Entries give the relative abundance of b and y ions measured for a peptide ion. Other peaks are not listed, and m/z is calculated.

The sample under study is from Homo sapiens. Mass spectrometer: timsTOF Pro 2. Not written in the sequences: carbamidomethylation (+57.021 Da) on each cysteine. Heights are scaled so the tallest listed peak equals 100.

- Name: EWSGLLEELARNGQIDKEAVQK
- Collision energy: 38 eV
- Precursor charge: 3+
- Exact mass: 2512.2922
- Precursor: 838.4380
#Mass;Abund;label
1099.592;100;y(20) 2+
971.024;69;y(17) 2+
642.833;50;b(11) 2+
403.161;42;b(3)
693.378;38;y(12) 2+
785.439;37;y(14) 2+
1056.076;37;y(19) 2+
1184.101;32;b(21) 2+
1027.566;30;y(18) 2+
849.960;27;y(15) 2+
702.414;27;y(6)
316.129;26;b(2)
445.277;26;y(4)
728.365;25;b(13) 2+
728.897;24;y(13) 2+
1070.537;23;b(19) 2+
1057.520;23;b(9)
573.267;22;b(5)
914.482;21;y(16) 2+
374.240;20;y(3)
1128.557;17;b(10)
1120.071;16;b(20) 2+
815.393;10;b(7)
686.351;4;b(6)
//

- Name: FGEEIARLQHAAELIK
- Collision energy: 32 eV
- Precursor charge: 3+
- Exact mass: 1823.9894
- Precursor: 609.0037
#Mass;Abund;label
839.468;100;y(15) 2+
463.182;51;b(4)
810.957;44;y(14) 2+
783.407;40;b(14) 2+
625.372;36;y(11) 2+
746.436;35;y(13) 2+
626.825;35;b(11) 2+
373.281;28;y(3)
522.777;28;b(9) 2+
573.361;28;y(5)
681.914;27;y(12) 2+
260.197;26;y(2)
391.232;26;y(7) 2+
334.140;25;b(3)
591.307;23;b(10) 2+
511.803;23;y(9) 2+
916.489;23;b(8)
781.457;22;y(7)
662.344;22;b(12) 2+
644.398;21;y(6)
726.865;20;b(13) 2+
576.266;19;b(5)
803.405;17;b(7)
402.206;15;b(7) 2+
589.854;14;y(10) 2+
1181.606;12;b(10)
1249.738;11;y(11)
909.515;9;y(8)
502.324;6;y(4)
1044.547;5;b(9)
1022.599;5;y(9)
839.949;5;b(15) 2+
//

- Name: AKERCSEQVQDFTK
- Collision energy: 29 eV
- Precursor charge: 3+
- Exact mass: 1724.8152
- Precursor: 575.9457
#Mass;Abund;label
323.160;100;b(5) 2+
790.362;80;b(13) 2+
861.388;80;b(7)
243.145;77;b(4) 2+
395.229;76;y(3)
737.383;75;y(6)
431.198;71;b(7) 2+
666.304;69;b(11) 2+
621.277;66;y(10) 2+
495.227;61;b(8) 2+
544.761;57;b(9) 2+
865.441;54;y(7)
699.328;52;y(11) 2+
1216.574;51;b(10)
732.346;46;b(6)
989.447;43;b(8)
994.484;41;y(8)
638.314;39;y(5)
608.791;32;b(10) 2+
763.849;22;y(12) 2+
739.838;15;b(12) 2+
827.896;14;y(13) 2+
510.256;9;y(4)
//

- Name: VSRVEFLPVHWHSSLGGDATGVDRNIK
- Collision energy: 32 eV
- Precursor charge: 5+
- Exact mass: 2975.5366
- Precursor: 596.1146
#Mass;Abund;label
571.320;100;b(5)
645.368;96;y(5)
416.240;72;b(7) 2+
601.810;70;y(12) 2+
359.698;48;b(6) 2+
745.384;44;y(15) 2+
1027.594;42;b(9)
744.436;41;y(6)
1166.595;41;b(22) 2+
658.352;40;y(13) 2+
1202.612;35;y(12)
902.505;33;y(8)
1002.508;33;b(18) 2+
718.388;31;b(6)
1145.591;29;y(11)
831.472;29;b(7)
801.458;25;y(7)
973.543;19;y(9)
487.275;14;y(9) 2+
1088.550;5;b(20) 2+
//

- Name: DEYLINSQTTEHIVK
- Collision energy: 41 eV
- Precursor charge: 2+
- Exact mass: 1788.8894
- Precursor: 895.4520
#Mass;Abund;label
496.324;100;y(4)
1269.680;92;y(11)
1156.596;86;y(10)
963.442;82;b(8)
521.224;78;b(4)
955.521;72;y(8)
359.265;68;y(3)
748.351;67;b(6)
408.140;62;b(3)
245.077;60;b(2)
625.367;58;y(5)
634.308;52;b(5)
835.383;51;b(7)
1064.490;49;b(9)
1382.764;44;y(12)
246.181;40;y(2)
726.414;40;y(6)
1042.553;34;y(9)
1431.639;19;b(12)
827.462;19;y(7)
1544.723;15;b(13)
1643.791;6;b(14)
//

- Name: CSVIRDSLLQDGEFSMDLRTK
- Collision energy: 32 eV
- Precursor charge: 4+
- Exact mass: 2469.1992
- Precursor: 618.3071
#Mass;Abund;label
850.445;100;y(7)
763.413;63;y(6)
409.695;57;b(7) 2+
632.373;56;y(5)
517.346;51;y(4)
713.835;45;y(12) 2+
592.292;41;y(10) 2+
404.262;38;y(3)
1044.551;37;b(9)
997.514;35;y(8)
931.467;29;b(8)
466.237;29;b(8) 2+
818.383;28;b(7)
522.779;26;b(9) 2+
770.377;25;y(13) 2+
499.260;24;y(8) 2+
425.726;23;y(7) 2+
644.322;23;b(11) 2+
649.806;18;y(11) 2+
316.690;15;y(5) 2+
248.160;15;y(2)
563.782;15;y(9) 2+
854.404;15;b(15) 2+
737.354;14;b(13) 2+
1172.609;13;b(10)
672.832;13;b(12) 2+
586.808;13;b(10) 2+
259.176;13;y(4) 2+
347.138;12;b(3)
366.179;12;b(6) 2+
248.070;10;b(2)
731.350;10;b(6)
1183.578;9;y(10)
1473.700;9;b(13)
460.222;9;b(4)
382.210;8;y(6) 2+
870.435;8;y(15) 2+
977.438;7;b(17) 2+
1344.658;6;b(12)
1162.554;6;b(20) 2+
616.324;6;b(5)
1287.636;6;b(11)
1126.556;5;y(9)
1155.592;4;y(20) 2+
1298.604;3;y(11)
//

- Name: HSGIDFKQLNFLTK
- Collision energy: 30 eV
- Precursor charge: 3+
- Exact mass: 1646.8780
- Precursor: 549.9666
#Mass;Abund;label
510.231;100;b(5)
569.835;89;y(9) 2+
508.313;48;y(4)
496.300;47;y(8) 2+
735.440;43;y(6)
863.499;41;y(7)
657.299;39;b(6)
627.348;33;y(10) 2+
712.401;32;y(12) 2+
991.594;23;y(8)
622.356;22;y(5)
785.394;17;b(7)
644.328;15;b(11) 2+
1253.689;4;y(10)
//

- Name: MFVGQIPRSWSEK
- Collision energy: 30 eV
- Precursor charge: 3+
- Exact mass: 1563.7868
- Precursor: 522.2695
#Mass;Abund;label
643.846;100;y(11) 2+
594.312;92;y(10) 2+
717.380;41;y(12) 2+
279.116;29;b(2)
889.453;27;y(7)
792.400;27;y(6)
773.401;25;b(7)
1289.646;25;b(11)
445.230;23;y(7) 2+
565.801;22;y(9) 2+
645.327;21;b(11) 2+
1187.617;20;y(10)
501.772;17;y(8) 2+
363.187;16;y(3)
1002.537;15;y(8)
1130.595;6;y(9)
636.299;5;y(5)
//

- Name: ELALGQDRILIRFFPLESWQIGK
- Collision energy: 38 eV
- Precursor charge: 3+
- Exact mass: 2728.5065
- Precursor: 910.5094
#Mass;Abund;label
1244.197;100;y(21) 2+
1006.570;98;b(17) 2+
763.446;76;b(13) 2+
1050.086;74;b(18) 2+
445.277;71;y(4)
1263.697;66;b(21) 2+
1207.155;62;b(20) 2+
317.218;61;y(3)
718.388;33;y(6)
//

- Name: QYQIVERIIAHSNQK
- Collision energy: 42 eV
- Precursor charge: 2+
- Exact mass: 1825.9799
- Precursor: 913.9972
#Mass;Abund;label
761.383;100;b(6)
1143.652;94;b(9)
613.305;78;y(5)
684.342;76;y(6)
1351.748;72;b(11)
//

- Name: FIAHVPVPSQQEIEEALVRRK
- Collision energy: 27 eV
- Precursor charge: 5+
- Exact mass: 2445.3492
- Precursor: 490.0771
#Mass;Abund;label
568.324;100;b(5)
602.827;60;b(11) 2+
557.341;57;y(9) 2+
749.920;55;y(12) 2+
621.862;54;y(10) 2+
500.799;52;y(8) 2+
665.377;52;b(6)
1113.674;41;y(9)
685.891;41;y(11) 2+
764.445;31;b(7)
//

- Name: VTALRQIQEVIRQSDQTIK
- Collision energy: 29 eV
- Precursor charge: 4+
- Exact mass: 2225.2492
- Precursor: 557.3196
#Mass;Abund;label
594.341;100;y(10) 2+
782.488;93;b(7)
335.206;89;b(6) 2+
978.055;75;y(16) 2+
271.176;59;b(5) 2+
626.375;59;b(11) 2+
658.862;53;y(11) 2+
819.421;47;y(7)
691.362;38;y(6)
489.303;29;y(4)
669.404;25;b(6)
//

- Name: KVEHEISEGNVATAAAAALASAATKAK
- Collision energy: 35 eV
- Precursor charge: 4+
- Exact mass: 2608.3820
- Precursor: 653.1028
#Mass;Abund;label
562.273;100;b(10) 2+
1123.538;48;b(10)
747.436;48;y(8)
412.219;39;b(7) 2+
647.325;36;b(12) 2+
611.807;36;b(11) 2+
476.740;35;b(8) 2+
804.405;33;b(16) 2+
505.251;33;b(9) 2+
733.368;32;b(14) 2+
676.399;32;y(7)
572.838;32;y(13) 2+
768.886;32;b(15) 2+
697.849;31;b(13) 2+
1002.594;31;y(11)
623.315;31;b(5)
839.923;28;b(17) 2+
743.933;27;y(17) 2+
537.319;27;y(12) 2+
346.245;26;y(3)
1144.668;26;y(13)
658.880;25;y(15) 2+
823.431;25;b(7)
860.520;25;y(9)
466.282;24;y(10) 2+
736.399;24;b(6)
1009.495;23;b(9)
800.954;22;y(18) 2+
994.045;22;y(22) 2+
447.293;21;y(4)
494.272;20;b(4)
694.399;20;y(16) 2+
931.557;19;y(10)
952.473;19;b(8)
1073.631;18;y(12)
589.367;17;y(6)
875.442;17;b(18) 2+
518.330;17;y(5)
1222.606;12;b(11)
//